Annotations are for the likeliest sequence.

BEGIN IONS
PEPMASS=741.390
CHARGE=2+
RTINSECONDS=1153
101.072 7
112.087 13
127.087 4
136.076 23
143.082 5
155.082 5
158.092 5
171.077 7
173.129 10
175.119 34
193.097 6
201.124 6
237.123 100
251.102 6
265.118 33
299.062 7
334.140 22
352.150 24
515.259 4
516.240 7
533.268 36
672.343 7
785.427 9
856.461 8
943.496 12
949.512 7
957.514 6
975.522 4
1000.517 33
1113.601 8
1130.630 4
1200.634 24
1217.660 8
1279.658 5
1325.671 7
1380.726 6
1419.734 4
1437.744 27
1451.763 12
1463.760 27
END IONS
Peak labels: 112.09: Imm-R-NH3, 136.08: Imm-Y, 158.09: y1-NH3, 173.13: int. SL-CO, 175.12: y1, 201.12: int. SL, 237.12: a2, 251.10: int. YS, 265.12: b2, 334.14: b3-H2O, 352.15: b3, 515.26: y5-H2O, 516.24: y5-NH3, 533.27: y5, 672.34: y6-NH3, 785.43: y7-NH3, 856.46: y8-NH3, 943.50: y9-NH3, 949.51: b9, 1000.52: y10-NH3, 1113.60: y11-NH3, 1130.63: y11, 1200.63: y12-NH3, 1217.66: y12, 1380.73: y13
Ranking:
- TYSLGSALRPSSSR (prob. 90%)
Modifications: none
Monoisotopic mass: 1480.7634 Da
Backbone bonds with an ion: 5 of 13
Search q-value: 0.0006
Protein's organism: Equus caballus
Stretches of unproven order: L4-R9, P10-S13

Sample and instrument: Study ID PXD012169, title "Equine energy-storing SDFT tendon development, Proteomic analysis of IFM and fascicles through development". Species of origin: Equus caballus. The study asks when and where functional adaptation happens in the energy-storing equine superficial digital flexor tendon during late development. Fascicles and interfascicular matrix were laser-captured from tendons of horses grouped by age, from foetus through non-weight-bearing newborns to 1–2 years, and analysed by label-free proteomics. Sample details: material: superficial digital flexor tendon interfascicular matrix; time: 1-2 years. The proteins were cleaved with trypsin. Spectra from Q Exactive.